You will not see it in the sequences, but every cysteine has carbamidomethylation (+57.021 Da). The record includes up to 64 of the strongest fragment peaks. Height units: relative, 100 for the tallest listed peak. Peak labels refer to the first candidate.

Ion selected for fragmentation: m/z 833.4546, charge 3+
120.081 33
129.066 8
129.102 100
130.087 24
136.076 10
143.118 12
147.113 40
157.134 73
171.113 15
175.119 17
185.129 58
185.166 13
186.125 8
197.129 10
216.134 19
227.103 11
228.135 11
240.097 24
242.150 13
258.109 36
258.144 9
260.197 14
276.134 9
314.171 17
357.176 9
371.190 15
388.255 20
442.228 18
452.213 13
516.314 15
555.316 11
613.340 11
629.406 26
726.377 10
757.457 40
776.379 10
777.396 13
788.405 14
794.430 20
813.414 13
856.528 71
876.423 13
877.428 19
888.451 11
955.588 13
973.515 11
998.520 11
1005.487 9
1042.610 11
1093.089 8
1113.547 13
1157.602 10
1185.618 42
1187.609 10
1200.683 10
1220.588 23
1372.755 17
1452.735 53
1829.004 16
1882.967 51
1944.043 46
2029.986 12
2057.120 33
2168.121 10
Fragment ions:
mz,ion
129.066,internal GA
129.102,y1-H2O
130.087,y1-NH3
143.118,internal AV-CO
147.113,y1
157.134,a2
171.113,internal AV
185.129,b2
186.125,internal KG
216.134,internal SK
228.135,internal VQ
240.097,internal EQ-H2O
242.150,internal QL
258.109,internal EQ
258.144,internal AVS
260.197,y2
314.171,b3
357.176,internal QLD
371.190,internal LEQ
388.255,y4
442.228,b4
516.314,y5
555.316,b5
629.406,y6
757.457,y7
794.430,y16 2+
813.414,b17-NH3 2+
856.528,y8
955.588,y9
998.520,b10
1042.610,y10
1093.089,y22 2+
1157.602,y23 2+
1200.683,y12
1372.755,y14
1829.004,y19
1944.043,y20
2057.120,y21
2168.121,b22
Candidate sequences:
* ALEQLDAAVSKGDASSVVQLQGAIK, high
Mods: none; Chemical formula: C107H184N30O38; Calculated mass: 2497.3388 Da; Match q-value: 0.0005; Source protein: Superoxide dismutase (LOC100825602, I1HKJ7); Location: 69-93; Species: Brachypodium distachyon

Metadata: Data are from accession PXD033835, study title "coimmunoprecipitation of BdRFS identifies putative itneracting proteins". Taxon: Brachypodium distachyon. The peptides come from proteins digested with trypsin. Instrument = Q Exactive HF. Fragments with a clear isotope pattern were recalculated as singly charged ions.